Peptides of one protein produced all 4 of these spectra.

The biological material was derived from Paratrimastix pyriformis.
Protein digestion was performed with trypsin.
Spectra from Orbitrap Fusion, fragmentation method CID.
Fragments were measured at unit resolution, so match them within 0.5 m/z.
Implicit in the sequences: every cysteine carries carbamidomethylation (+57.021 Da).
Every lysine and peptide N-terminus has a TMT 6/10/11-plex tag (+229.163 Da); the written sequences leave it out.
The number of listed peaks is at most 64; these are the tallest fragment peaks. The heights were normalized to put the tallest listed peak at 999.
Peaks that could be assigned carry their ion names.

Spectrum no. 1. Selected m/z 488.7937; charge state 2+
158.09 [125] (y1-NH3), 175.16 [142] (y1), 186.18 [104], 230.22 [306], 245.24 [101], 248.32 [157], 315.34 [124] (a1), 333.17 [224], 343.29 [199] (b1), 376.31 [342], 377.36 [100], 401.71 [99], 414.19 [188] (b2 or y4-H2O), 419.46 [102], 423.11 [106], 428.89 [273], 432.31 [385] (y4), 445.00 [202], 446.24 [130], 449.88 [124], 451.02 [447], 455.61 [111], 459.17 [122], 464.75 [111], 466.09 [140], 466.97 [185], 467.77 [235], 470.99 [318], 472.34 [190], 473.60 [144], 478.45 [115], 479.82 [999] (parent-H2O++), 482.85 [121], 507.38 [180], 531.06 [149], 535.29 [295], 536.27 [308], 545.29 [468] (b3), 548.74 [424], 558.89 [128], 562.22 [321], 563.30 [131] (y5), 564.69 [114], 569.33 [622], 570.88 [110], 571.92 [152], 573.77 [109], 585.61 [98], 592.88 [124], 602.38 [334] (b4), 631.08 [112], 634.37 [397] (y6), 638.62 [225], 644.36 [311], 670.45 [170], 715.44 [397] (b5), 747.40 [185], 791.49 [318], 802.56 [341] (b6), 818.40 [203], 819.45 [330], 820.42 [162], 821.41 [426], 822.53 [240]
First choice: IAMGLSR
Assignment confidence: high

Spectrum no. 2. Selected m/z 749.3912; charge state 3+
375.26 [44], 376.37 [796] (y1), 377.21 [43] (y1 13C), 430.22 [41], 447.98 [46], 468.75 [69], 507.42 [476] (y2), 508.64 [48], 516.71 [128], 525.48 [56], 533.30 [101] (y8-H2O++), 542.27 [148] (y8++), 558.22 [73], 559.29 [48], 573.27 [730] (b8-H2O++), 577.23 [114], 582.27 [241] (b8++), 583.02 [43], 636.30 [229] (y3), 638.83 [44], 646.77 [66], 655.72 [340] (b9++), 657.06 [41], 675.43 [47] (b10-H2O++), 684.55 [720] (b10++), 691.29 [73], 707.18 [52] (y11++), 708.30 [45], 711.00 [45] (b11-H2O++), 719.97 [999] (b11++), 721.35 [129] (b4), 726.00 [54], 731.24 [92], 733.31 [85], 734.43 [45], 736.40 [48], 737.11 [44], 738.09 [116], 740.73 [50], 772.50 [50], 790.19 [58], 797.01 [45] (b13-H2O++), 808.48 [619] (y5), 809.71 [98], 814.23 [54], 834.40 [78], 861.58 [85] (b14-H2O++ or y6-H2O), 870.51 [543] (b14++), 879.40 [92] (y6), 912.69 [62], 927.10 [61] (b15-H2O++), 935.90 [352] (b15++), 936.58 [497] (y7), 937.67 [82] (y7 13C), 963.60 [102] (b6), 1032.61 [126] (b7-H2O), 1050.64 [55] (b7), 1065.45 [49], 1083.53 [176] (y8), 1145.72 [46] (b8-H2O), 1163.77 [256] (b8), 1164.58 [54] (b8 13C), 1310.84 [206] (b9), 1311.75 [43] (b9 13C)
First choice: AWAYLESIFGAGDEMK
Assignment confidence: high

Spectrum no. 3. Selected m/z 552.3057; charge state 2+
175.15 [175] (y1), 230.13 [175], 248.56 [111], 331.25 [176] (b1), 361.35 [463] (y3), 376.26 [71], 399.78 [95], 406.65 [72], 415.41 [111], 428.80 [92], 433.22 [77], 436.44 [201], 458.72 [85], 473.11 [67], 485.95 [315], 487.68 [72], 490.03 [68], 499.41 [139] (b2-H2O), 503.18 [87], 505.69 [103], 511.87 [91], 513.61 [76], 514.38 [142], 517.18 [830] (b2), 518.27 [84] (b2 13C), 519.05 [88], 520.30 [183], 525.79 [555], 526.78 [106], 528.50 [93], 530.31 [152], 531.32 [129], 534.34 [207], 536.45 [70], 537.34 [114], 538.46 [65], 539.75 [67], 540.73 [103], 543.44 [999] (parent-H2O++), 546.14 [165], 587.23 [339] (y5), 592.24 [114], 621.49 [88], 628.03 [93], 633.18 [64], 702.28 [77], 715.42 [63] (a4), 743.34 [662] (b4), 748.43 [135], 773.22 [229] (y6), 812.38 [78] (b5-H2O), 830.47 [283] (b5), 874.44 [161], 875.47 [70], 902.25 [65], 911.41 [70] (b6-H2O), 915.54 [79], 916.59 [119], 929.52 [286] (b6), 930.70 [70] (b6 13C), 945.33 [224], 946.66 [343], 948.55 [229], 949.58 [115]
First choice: TWPESVR
Assignment confidence: high

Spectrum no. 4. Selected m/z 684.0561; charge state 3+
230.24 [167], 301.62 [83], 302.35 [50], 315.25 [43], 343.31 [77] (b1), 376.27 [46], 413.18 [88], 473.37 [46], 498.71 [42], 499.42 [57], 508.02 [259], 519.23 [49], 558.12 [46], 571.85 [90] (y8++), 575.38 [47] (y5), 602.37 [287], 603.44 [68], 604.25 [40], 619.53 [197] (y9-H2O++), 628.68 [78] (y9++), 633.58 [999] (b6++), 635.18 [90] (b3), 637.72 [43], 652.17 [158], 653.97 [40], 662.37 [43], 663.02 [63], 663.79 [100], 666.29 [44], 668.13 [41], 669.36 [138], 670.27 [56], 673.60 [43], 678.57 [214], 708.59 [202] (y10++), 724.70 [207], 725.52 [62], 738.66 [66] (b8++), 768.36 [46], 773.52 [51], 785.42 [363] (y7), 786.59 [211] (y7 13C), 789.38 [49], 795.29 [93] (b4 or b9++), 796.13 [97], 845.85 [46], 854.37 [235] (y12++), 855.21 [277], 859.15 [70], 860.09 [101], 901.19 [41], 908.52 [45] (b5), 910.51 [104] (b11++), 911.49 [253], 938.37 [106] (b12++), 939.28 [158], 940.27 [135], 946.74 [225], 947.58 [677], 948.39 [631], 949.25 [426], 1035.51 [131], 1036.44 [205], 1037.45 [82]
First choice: IYECLKPLNQTGR
Assignment confidence: high

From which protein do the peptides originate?
Dynein heavy chain 2 (PAPYR_7518, A0ABQ8UCZ1).